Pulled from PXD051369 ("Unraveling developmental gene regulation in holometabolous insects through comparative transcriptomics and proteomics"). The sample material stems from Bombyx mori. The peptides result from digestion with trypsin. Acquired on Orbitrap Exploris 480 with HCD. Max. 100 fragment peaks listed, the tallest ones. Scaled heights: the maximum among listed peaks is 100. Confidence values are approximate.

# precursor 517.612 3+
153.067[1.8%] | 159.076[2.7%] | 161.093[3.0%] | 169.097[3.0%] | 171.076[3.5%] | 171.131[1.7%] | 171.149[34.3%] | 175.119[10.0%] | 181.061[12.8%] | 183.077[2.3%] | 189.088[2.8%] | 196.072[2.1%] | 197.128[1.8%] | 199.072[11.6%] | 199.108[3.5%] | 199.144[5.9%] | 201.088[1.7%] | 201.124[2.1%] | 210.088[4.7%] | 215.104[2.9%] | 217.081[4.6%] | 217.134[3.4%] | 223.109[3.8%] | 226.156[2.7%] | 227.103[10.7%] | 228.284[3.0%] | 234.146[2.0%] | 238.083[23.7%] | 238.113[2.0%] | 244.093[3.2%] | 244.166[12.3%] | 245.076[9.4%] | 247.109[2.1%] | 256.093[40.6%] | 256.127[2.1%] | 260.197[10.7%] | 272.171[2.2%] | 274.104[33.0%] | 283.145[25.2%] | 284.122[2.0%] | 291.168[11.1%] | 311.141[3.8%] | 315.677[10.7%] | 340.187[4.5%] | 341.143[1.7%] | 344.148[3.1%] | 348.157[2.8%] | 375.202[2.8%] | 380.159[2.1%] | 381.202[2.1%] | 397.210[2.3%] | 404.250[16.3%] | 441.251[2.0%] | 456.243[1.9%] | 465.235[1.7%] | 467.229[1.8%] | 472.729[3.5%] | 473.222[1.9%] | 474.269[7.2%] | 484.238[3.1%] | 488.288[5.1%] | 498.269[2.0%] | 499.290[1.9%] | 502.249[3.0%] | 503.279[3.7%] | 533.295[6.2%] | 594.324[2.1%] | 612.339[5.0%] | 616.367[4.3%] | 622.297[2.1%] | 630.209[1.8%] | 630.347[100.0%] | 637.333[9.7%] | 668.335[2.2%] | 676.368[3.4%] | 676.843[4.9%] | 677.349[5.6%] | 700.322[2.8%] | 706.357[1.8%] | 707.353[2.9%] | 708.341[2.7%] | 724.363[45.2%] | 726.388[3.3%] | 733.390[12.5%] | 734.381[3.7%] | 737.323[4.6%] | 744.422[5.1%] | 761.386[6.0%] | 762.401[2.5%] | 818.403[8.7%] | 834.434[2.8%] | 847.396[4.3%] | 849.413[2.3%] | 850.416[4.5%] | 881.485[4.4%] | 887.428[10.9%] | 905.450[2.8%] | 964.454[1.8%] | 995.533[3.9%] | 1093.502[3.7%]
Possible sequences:
1) VVDELNHQINELK - 90%
PTMs: none
Chemical formula: C67H111N19O23
Calculated monoisotopic mass: 1549.8100 Da
Explained intensity: 13%
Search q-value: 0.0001
Taxon: Bombyx mori
Order not fixed by the main ion series: D3-L5, N10-E11, L12-K13
Assigned peaks: {"y2": 260.197, "y4": 503.279, "y5": 616.367, "y6": 744.422, "y7": 881.485, "y7++": 441.251, "y8": 995.533, "y8++": 498.269, "y11++": 676.843, "y12++": 726.388, "b2": 199.144, "y11-NH3++": 668.335, "a2": 171.149, "y11++ iso1": 677.349}